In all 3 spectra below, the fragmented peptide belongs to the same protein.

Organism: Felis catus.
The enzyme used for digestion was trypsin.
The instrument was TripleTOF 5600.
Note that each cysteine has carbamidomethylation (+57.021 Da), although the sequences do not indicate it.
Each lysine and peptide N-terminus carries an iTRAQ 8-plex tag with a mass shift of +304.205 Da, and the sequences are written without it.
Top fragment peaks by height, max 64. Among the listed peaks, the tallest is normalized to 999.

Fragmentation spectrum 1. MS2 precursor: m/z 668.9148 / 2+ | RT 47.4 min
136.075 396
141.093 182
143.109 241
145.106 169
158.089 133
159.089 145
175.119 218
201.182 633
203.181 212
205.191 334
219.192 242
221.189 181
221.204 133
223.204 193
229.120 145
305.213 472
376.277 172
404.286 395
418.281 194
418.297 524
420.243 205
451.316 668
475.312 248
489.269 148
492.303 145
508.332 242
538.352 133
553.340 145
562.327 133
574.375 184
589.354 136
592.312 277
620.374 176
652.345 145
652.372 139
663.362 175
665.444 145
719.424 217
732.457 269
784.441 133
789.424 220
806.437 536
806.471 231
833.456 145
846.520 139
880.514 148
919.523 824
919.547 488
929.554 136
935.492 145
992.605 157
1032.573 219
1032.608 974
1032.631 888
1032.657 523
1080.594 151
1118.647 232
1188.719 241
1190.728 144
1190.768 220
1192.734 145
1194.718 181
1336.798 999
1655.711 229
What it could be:
* IISNLFLGR, confident
Labelled peaks:
* 175.119 = y1
* 305.213 = tag ion
* 418.297 = b1
* 492.303 = y4
* 719.424 = y6
* 732.457 = b4
* 789.424 = y7-NH3
* 806.437 = y7
* 919.547 = y8
* 992.605 = b6

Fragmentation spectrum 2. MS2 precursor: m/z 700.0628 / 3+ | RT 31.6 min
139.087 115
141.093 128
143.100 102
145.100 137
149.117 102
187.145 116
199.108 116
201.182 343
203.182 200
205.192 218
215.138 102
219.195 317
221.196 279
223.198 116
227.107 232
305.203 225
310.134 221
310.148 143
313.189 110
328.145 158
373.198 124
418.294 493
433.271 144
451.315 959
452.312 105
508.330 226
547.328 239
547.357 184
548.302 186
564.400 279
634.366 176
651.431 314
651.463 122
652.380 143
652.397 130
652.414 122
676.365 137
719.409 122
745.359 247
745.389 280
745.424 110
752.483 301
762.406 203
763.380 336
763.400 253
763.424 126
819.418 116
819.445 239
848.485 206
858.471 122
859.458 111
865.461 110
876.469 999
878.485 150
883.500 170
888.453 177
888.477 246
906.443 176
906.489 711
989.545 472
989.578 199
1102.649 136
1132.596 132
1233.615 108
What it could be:
* QDQSIILLGSSGSGK, confident
Labelled peaks:
* 433.271 = b1
* 451.315 = y1
* 508.330 = y2
* 548.302 = b2
* 652.397 = y4
* 676.365 = b3
* 745.389 = b4-H2O
* 763.380 = b4
* 858.471 = b5-H2O
* 859.458 = b5-NH3
* 865.461 = y7-H2O
* 876.469 = b5
* 989.545 = b6
* 1102.649 = b7

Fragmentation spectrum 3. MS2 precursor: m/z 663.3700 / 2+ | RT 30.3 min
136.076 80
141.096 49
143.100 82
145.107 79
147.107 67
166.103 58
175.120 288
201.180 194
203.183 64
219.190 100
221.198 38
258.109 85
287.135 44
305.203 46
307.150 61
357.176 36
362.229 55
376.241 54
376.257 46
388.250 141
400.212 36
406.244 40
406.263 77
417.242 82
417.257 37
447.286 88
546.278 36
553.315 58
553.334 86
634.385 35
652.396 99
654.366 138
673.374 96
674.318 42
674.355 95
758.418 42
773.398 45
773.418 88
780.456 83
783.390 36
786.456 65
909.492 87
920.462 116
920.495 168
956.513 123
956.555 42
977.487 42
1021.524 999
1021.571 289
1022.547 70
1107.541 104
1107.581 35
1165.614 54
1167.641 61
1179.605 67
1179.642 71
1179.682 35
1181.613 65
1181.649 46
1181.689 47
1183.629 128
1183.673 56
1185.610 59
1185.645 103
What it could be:
* TFVQELER, confident
Labelled peaks:
* 175.120 = y1
* 287.135 = y2-NH3
* 357.176 = int. VQE
* 400.212 = y3-NH3
* 406.263 = b1
* 417.242 = y3
* 546.278 = y4
* 553.334 = b2
* 634.385 = b3-H2O
* 652.396 = b3
* 654.366 = precursor-H2O++
* 674.355 = y5
* 773.418 = y6
* 780.456 = b4
* 909.492 = b5
* 920.495 = y7

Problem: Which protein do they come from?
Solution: Myosin XVIIIA (MYO18A, A0ABI8AK07).